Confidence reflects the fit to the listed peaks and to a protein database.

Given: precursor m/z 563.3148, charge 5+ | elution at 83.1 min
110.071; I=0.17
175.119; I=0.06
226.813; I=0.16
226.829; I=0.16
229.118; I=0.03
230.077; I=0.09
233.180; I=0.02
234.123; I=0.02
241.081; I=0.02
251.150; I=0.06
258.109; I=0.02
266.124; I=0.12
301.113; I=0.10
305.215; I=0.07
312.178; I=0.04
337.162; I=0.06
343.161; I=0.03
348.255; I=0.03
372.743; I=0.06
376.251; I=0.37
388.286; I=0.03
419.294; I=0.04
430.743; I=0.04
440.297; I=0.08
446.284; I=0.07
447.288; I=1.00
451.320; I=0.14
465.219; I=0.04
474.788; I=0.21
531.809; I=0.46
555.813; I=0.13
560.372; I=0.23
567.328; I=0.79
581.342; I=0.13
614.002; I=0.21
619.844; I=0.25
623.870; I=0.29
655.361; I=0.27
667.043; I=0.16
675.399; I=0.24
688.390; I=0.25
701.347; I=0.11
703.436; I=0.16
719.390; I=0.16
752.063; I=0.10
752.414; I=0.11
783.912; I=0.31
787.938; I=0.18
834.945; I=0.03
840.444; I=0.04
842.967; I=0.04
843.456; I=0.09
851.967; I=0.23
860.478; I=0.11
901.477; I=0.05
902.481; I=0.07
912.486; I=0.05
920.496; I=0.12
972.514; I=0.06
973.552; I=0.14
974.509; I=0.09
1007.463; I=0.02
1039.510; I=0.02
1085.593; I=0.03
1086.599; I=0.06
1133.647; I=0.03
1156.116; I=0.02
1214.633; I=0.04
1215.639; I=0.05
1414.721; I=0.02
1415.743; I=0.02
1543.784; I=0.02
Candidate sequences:
1. (+304.21)-AAIDNAIHQAQELANGFHRK(+304.21) (prob. 99%)
Calculated monoisotopic mass: 2811.5389 Da
Mass error: -0.5 ppm
Bonds covered: 16 of 19
Order not shown by the fragments: N5-A6, G16-F17, H18-R19
What each peak is: 110.071: Imm-H | 229.118: internal ID | 230.077: internal DN | 251.150: internal IH | 258.109: internal QE | 266.124: internal HQ | 301.113: internal DNA | 305.215: tag ion | 337.162: internal HQA | 343.161: internal IDN | 348.255: a1 | 372.743: y3^2 | 376.251: b1 | 419.294: a2 | 447.288: b2 | 451.320: y1 | 465.219: internal HQAQ | 474.788: y5^2 | 531.809: y6^2 | 555.813: b8^2 | 560.372: b3 | 567.328: y7^2 | 614.002: y13^3 | 619.844: b9^2 | 623.870: y8^2 | 655.361: b10^2 | 675.399: b4 | 688.390: y9^2 | 719.390: b11^2 | 752.414: y10^2 | 783.912: b12^2 | 787.938: y11^2 | 842.967: y12-H2O^2 | 843.456: b6-NH3 | 851.967: y12^2 | 860.478: b6 | 920.496: y13^2 | 1133.647: y7

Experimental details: Cleavage enzyme: trypsin. Mass spectrometer: Orbitrap Fusion Lumos.